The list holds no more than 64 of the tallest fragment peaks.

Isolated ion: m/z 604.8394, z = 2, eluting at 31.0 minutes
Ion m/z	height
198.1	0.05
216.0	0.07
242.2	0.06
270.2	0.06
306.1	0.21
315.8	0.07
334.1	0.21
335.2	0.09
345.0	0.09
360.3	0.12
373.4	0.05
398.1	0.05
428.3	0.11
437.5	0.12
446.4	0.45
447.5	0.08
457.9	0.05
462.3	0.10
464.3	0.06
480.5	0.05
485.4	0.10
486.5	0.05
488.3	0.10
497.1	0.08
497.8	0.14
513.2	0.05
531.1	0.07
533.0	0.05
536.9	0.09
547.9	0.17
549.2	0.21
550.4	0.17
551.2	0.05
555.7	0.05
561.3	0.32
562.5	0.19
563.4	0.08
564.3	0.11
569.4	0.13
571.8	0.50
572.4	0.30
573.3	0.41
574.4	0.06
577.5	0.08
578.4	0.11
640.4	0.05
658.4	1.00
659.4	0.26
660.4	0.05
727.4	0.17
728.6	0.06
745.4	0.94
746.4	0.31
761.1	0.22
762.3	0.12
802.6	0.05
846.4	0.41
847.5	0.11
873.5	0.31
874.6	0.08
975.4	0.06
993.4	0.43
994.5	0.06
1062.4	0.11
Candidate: [+57.0215]-GTFTSGLKGGVK
Reliability: favoured
Close rivals: none close
Matched peaks: 360.3 = y4 | 488.3 = y5 | 658.4 = y7 | 745.4 = y8 | 373.4 = y8 2+ | 846.4 = y9 | 993.4 = y10 | 547.9 = y11 2+ | 216.0 = b2 | 464.3 = b4 | 1062.4 = b11 | 640.4 = y7-H2O | 727.4 = y8-H2O | 975.4 = y10-H2O | 198.1 = b2-H2O | 345.0 = b3-H2O | 533.0 = b5-H2O | 659.4 = y7 M+1 | 728.6 = y8-H2O M+1 | 746.4 = y8 M+1 | 847.5 = y9 M+1 | 994.5 = y10 M+1

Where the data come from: organism=Mus musculus. Conditions of this sample: material: heart ventricle lysate. Digestion protease: trypsin. The peptide ions were fragmented by CID; the mass spectrometer was LTQ Orbitrap Discovery. The fragment scans are low resolution (about ±0.5 m/z).